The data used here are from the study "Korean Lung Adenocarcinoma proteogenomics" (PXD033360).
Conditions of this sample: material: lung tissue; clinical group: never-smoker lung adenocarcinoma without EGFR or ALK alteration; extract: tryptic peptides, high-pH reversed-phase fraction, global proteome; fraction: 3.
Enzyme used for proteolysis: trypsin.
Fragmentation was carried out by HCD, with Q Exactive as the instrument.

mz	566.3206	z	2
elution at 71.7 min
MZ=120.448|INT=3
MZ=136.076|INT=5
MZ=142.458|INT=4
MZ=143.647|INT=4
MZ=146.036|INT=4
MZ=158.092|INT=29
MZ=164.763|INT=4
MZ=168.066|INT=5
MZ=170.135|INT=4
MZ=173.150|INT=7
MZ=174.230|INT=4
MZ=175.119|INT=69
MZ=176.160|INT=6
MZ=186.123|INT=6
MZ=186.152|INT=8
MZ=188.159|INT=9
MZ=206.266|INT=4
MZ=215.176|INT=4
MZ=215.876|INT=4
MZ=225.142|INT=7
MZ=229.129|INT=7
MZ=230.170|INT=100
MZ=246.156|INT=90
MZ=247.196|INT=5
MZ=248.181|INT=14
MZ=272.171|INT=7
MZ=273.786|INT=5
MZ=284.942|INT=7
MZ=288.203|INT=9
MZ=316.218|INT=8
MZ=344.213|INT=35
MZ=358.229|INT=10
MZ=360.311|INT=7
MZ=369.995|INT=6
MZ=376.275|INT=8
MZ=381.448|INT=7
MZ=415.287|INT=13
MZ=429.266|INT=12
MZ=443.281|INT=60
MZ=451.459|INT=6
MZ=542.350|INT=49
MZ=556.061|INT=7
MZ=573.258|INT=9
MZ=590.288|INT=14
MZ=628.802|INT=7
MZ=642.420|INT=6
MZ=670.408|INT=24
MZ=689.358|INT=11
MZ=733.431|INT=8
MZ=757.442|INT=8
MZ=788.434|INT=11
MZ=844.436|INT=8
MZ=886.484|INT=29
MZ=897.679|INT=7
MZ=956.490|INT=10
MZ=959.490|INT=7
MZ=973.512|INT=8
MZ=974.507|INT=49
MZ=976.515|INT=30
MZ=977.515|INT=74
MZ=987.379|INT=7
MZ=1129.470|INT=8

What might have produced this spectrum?
[TMT6plex]-NVVQSEAR
Chance of being right: 99%

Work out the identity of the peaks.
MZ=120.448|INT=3 ?
MZ=136.076|INT=5 ?
MZ=142.458|INT=4 ?
MZ=143.647|INT=4 ?
MZ=146.036|INT=4 ?
MZ=158.092|INT=29 y1-NH3
MZ=164.763|INT=4 ?
MZ=168.066|INT=5 ?
MZ=170.135|INT=4 ?
MZ=173.150|INT=7 ?
MZ=174.230|INT=4 ?
MZ=175.119|INT=69 y1
MZ=176.160|INT=6 ?
MZ=186.123|INT=6 ?
MZ=186.152|INT=8 ?
MZ=188.159|INT=9 ?
MZ=206.266|INT=4 ?
MZ=215.176|INT=4 ?
MZ=215.876|INT=4 ?
MZ=225.142|INT=7 ?
MZ=229.129|INT=7 y2-NH3
MZ=230.170|INT=100 tag ion
MZ=246.156|INT=90 y2
MZ=247.196|INT=5 ?
MZ=248.181|INT=14 ?
MZ=272.171|INT=7 ?
MZ=273.786|INT=5 ?
MZ=284.942|INT=7 ?
MZ=288.203|INT=9 ?
MZ=316.218|INT=8 a1
MZ=344.213|INT=35 b1
MZ=358.229|INT=10 ?
MZ=360.311|INT=7 ?
MZ=369.995|INT=6 ?
MZ=376.275|INT=8 ?
MZ=381.448|INT=7 ?
MZ=415.287|INT=13 a2
MZ=429.266|INT=12 ?
MZ=443.281|INT=60 b2
MZ=451.459|INT=6 ?
MZ=542.350|INT=49 b3
MZ=556.061|INT=7 ?
MZ=573.258|INT=9 y5-NH3
MZ=590.288|INT=14 y5
MZ=628.802|INT=7 ?
MZ=642.420|INT=6 ?
MZ=670.408|INT=24 b4
MZ=689.358|INT=11 y6
MZ=733.431|INT=8 ?
MZ=757.442|INT=8 b5
MZ=788.434|INT=11 ?
MZ=844.436|INT=8 ?
MZ=886.484|INT=29 b6
MZ=897.679|INT=7 ?
MZ=956.490|INT=10 ?
MZ=959.490|INT=7 ?
MZ=973.512|INT=8 ?
MZ=974.507|INT=49 ?
MZ=976.515|INT=30 ?
MZ=977.515|INT=74 ?
MZ=987.379|INT=7 ?
MZ=1129.470|INT=8 ?

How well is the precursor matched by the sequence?
Error in ppm: +1.7 (calculated m/z 566.3196).

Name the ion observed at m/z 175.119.
m/z 175.119 corresponds to y1, i.e. the last residue (R), charge 1+.